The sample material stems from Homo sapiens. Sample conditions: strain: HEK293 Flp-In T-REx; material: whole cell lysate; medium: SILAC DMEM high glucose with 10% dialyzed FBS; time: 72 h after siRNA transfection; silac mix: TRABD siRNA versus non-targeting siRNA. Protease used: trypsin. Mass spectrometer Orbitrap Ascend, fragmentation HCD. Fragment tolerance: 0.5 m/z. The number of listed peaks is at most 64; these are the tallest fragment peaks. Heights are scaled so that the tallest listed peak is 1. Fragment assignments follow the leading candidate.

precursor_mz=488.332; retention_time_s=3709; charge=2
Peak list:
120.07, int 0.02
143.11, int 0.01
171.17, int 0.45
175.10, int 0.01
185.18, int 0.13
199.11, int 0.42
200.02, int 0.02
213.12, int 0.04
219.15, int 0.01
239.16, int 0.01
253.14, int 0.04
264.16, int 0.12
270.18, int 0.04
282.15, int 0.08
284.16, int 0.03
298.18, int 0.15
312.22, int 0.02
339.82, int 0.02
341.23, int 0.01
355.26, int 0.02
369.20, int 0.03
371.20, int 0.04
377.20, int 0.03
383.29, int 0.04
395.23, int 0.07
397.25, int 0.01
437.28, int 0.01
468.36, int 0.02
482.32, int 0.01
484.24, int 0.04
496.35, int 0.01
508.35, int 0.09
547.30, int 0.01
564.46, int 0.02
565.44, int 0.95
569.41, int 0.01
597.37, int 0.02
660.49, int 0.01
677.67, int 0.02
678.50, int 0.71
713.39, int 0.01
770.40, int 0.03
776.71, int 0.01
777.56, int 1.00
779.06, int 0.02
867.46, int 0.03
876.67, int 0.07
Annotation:
185.18  y1 +R(+10)
282.15  y2 +P
395.23  y3 +L
508.35  y4 +L
565.44  y5 +G
678.50  y6 +L
777.56  y7 +V
876.67  y8 +V
199.11  b2 +VV
298.18  b3 +V
468.36  b5 +LG
264.16  y2-H2O
377.20  y3-H2O
171.17  a2
270.18  a3
383.29  a4
Shortlist:
  VVVLGLLPR(+10): 0.99
PTMs: a heavy SILAC label on R9
Calculated mass: 974.6516 Da
Bond coverage: 8 of 8
Organism: Homo sapiens
Neutral mass: 974.649 Da